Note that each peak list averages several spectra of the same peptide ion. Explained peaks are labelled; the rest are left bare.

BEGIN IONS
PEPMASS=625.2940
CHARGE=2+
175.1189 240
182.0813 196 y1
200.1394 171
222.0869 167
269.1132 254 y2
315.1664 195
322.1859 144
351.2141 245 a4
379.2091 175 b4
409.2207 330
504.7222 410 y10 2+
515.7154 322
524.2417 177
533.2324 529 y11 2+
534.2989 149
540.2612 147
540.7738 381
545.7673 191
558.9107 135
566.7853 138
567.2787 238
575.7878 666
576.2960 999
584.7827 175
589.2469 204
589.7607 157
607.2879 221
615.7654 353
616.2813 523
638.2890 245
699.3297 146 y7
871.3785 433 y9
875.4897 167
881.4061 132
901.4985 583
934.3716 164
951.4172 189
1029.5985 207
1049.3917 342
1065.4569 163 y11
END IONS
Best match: ALGHGDGKSASSY (0.99)
Chemical formula: C52H80N16O20
Calculated mass: 1248.5735 Da
Share of listed intensity explained: 23%
Backbone bonds with an ion: 6 of 12
Protein: Deoxyribose-phosphate aldolase (deoC, P0A6L0)
Position in protein: 247-259
Taxon: Escherichia coli

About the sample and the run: In terms of species, the sample is from Escherichia coli. These are HCD spectra.